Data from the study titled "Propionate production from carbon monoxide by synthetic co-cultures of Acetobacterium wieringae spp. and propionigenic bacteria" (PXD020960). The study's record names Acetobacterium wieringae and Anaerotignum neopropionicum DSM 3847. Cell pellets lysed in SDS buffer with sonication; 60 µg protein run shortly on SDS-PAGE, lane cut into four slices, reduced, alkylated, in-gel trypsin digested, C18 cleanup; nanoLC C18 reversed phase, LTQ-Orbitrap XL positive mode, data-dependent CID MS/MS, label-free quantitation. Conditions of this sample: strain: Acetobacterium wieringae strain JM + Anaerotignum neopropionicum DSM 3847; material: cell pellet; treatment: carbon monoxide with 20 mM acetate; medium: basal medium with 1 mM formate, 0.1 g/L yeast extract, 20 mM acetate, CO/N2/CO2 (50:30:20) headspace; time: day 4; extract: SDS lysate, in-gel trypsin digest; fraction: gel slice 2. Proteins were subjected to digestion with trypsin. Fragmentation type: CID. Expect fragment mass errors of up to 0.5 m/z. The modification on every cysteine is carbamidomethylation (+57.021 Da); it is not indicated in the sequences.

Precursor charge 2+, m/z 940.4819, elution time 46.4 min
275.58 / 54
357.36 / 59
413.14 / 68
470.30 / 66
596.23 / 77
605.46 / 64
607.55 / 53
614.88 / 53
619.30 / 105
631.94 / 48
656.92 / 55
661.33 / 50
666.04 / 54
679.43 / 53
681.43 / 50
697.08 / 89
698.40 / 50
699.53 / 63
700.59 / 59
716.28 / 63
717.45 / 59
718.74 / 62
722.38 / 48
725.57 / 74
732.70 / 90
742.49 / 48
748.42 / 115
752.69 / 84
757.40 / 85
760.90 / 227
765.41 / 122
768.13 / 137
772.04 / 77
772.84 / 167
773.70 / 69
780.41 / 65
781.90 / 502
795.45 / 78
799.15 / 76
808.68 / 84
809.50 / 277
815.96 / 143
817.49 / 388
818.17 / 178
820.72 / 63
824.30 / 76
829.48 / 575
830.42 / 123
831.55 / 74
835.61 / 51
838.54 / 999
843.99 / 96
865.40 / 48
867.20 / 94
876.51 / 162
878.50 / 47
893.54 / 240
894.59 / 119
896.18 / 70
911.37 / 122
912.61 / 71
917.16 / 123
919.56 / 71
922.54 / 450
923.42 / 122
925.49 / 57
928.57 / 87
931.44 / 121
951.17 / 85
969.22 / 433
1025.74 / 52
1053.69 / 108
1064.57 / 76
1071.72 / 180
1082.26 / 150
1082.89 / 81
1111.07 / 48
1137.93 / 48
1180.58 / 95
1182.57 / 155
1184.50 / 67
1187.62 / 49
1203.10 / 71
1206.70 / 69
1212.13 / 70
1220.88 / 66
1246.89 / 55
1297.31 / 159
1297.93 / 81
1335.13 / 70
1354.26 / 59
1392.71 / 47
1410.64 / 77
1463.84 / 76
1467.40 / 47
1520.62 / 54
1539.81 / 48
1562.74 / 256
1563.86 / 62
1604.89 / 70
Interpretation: LGGIEINTICPSHGLIW 0.90
Mods: only the fixed ones; Monoisotopic mass: 1878.9662 Da; Cleavages seen: 8 of 16; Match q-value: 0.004; Protein: FprA family A-type flavoprotein (fprA, A0A1F2PGH9); Location: 213-229; Species: Acetobacterium wieringae; Cleavage: one end was not made by the enzyme; Stretches of unproven order: L1-I4, N7-T8, P11-L15
What each peak is: [(838.54, "b16^2+"), (829.48, "b16-H2O^2+"), (781.90, "b15^2+"), (969.22, "y8"), (809.50, "y7"), (1562.74, "b15"), (1297.31, "y11"), (1082.26, "y9"), (911.37, "b9"), (931.44, "prec-H2O^2+"), (1410.64, "y12"), (413.14, "y3-H2O"), (780.41, "b8-H2O"), (1563.86, "b15 M+1"), (1539.81, "y13")]